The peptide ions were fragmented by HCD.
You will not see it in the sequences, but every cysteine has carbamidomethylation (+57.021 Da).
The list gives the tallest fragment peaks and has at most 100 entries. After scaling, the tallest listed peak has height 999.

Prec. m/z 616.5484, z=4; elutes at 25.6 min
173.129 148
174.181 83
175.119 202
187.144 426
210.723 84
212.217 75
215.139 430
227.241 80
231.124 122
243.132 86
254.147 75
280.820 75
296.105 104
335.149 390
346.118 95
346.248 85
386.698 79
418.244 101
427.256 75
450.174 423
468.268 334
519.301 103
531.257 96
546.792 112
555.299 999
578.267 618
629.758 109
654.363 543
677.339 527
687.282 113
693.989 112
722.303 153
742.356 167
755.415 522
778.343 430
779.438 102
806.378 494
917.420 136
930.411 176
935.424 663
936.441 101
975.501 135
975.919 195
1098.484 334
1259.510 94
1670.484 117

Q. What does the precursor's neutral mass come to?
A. Mass (neutral) 2462.164 Da, computed as (m/z − 1.00728) × 4.

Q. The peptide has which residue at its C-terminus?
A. Cysteine (C).

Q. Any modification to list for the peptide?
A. No, none.

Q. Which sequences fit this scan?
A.
* LTGIKHELQANCYEEVKDRC, near certain, 99%

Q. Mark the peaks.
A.
a2+: 187.14
b2+: 215.14
int EL: 243.13
b3-H2O+: 254.15
y2+: 335.15
int ANC: 346.12
y3+: 450.17
y4+: 578.27
y9++: 629.76
y5+: 677.34
y11++: 722.30
b7+: 779.44
y6+: 806.38
y7-H2O+: 917.42
y7+: 935.42
y15++: 975.92
y8+: 1098.48